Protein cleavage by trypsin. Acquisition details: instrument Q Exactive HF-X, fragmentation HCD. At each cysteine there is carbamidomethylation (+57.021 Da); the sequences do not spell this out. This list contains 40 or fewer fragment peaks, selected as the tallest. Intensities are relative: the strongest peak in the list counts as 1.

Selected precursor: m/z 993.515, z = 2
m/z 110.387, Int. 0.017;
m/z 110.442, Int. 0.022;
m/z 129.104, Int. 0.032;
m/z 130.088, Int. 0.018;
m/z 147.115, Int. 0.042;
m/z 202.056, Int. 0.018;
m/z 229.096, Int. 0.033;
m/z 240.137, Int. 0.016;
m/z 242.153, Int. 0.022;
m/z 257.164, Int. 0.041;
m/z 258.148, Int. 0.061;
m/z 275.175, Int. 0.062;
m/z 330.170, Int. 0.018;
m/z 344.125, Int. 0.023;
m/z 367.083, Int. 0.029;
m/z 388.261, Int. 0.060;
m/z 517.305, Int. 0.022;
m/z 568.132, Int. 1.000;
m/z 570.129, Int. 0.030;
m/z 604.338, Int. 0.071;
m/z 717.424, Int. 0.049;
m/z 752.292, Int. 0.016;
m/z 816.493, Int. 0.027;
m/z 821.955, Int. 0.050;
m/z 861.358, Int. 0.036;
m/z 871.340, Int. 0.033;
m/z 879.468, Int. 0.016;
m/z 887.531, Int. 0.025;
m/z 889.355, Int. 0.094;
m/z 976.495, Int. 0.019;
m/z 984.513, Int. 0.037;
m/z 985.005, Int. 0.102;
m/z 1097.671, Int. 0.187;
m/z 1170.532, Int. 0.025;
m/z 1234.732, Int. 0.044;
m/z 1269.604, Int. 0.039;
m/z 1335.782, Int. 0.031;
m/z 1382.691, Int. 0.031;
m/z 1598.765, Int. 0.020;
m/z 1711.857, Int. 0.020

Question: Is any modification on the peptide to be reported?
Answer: No, there is none to report.

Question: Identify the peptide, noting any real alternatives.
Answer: NNDSGYTHPLAVISELQK
Assignment confidence: firm

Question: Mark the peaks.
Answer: y1-H2O = 129.104; y1-NH3 = 130.088; y1 = 147.115; b2 = 229.096; int(LQ) = 242.153; y2-H2O = 257.164; y2-NH3 = 258.148; y2 = 275.175; int(ISE) = 330.170; b3 = 344.125; y3 = 388.261; y4 = 517.305; y5 = 604.338; y6 = 717.424; b7 = 752.292; y7 = 816.493; y15++ = 821.955; a8 = 861.358; b8-H2O = 871.340; y16++ = 879.468; y8 = 887.531; b8 = 889.355; precursor-H2O++ = 984.513; precursor-NH3++ = 985.005; y10 = 1097.671; b11 = 1170.532; y11 = 1234.732; b12 = 1269.604; y12 = 1335.782; b13 = 1382.691; b15 = 1598.765; b16 = 1711.857

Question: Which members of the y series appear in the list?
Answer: y1, y2, y3, y4, y5, y6, y7, y8, y10, y11, y12, y15 and y16.

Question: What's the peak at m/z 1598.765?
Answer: For m/z 1598.765, the assignment is b15: the first 15 residues (NNDSGYTHPLAVISE), charge 1+.